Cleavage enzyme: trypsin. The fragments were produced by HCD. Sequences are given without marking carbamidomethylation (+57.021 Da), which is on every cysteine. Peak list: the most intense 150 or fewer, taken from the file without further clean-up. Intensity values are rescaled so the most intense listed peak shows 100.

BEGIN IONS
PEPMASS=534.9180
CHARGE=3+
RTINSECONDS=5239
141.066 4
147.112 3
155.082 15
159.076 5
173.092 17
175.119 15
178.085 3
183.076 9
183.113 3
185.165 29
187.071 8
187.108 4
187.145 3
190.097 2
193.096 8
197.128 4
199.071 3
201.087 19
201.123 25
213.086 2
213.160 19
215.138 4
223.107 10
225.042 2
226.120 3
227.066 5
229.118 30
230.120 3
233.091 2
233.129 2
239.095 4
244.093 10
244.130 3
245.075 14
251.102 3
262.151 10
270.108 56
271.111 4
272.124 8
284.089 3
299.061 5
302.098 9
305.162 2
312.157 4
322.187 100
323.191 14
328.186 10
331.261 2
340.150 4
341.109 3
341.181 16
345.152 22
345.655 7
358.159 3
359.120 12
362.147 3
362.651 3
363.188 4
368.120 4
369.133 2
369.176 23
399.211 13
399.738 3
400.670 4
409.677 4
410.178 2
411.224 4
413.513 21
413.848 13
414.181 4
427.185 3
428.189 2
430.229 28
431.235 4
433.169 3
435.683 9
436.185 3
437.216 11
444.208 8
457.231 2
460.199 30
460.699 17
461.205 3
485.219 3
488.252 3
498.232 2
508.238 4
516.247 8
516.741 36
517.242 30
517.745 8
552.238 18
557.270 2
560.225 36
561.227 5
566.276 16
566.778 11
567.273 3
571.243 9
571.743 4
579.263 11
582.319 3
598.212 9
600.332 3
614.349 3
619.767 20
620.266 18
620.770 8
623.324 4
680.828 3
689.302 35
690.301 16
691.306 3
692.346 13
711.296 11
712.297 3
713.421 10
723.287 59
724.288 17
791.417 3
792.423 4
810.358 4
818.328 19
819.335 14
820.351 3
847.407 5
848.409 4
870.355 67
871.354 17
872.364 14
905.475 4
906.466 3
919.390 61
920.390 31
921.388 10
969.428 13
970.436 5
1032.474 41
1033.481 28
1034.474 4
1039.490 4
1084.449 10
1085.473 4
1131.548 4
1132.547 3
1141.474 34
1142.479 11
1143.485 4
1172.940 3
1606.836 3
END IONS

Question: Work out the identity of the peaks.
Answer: y1 +R = 175.12, y2 +F = 322.19, y3 +D = 437.22, y4 +D = 552.24, y5 +H = 689.30, y5++ = 345.15, y6++ +E = 409.68, y7 +T = 919.39, y7++ = 460.20, y8 +L = 1032.47, y8++ = 516.74, y9 +V = 1131.55, y9++ = 566.28, b3 +GGE = 244.09, b4 +D = 359.12, y2-NH3 = 305.16, y6-H2O++ = 400.67, y9-H2O++ = 557.27, b4-H2O = 341.11, int(GED-H2O) = 284.09, int(GED) = 302.10, int(DLV) = 328.19, int(EDL-H2O) = 340.15, int(EDL) = 358.16, int(HDD) = 368.12, int(EDLV) = 457.23, y2 isotope = 323.19, y5++ isotope = 345.66, y6++ isotope = 410.18, y7++ isotope = 460.70, y7++ 2nd isotope = 461.21, y8++ isotope = 517.24, y8++ 2nd isotope = 517.75, y9++ isotope = 566.78, y5 isotope = 690.30, y5 2nd isotope = 691.31, y7 isotope = 920.39, y7 2nd isotope = 921.39, y8 isotope = 1033.48, y9 isotope = 1132.55

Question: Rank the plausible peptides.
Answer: {"GGEDLVLTEHDDFR": "99%"}

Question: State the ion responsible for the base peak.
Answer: At m/z 322.187 the ion is y2, which denotes the last 2 residues (FR), charge 1+.

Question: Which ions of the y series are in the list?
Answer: y1, y2, y3, y4, y5, y6, y7, y8 and y9.

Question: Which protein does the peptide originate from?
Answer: 8-oxo-dGTP diphosphatase (mutT, Q6ML06, Bdellovibrio bacteriovorus), residues 96 to 109.

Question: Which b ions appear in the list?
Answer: b3 and b4.